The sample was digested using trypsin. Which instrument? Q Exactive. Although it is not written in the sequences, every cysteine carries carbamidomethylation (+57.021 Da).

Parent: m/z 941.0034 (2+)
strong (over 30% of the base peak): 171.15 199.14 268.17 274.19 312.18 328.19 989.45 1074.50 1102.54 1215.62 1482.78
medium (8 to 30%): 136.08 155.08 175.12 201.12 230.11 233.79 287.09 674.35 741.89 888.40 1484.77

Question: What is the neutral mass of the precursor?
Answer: Using (m/z − 1.00728) × 2, the mass is 1879.992 Da.

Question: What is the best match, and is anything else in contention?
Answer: VVEAPGIIIEADEVGDVR
Est. probability: 99%

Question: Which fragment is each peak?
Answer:
1482.78: y14
274.19: y2
1215.62: y11
171.15: a2
268.17: int PGI
989.45: y9
328.19: b3
1102.54: y10
199.14: b2
674.35: y6
741.89: y14^2+
175.12: y1
155.08: int PG

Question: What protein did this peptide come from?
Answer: Xin actin-binding repeat-containing protein 2 (Xirp2, Q4U4S6), residues 1335 to 1352.

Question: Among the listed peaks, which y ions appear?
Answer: y1, y2, y6, y9, y10, y11 and y14.

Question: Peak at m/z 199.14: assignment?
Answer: The peak at m/z 199.14 is assigned to b2, which represents the first 2 residues (VV), charge 1+.

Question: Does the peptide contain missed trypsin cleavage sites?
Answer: Zero.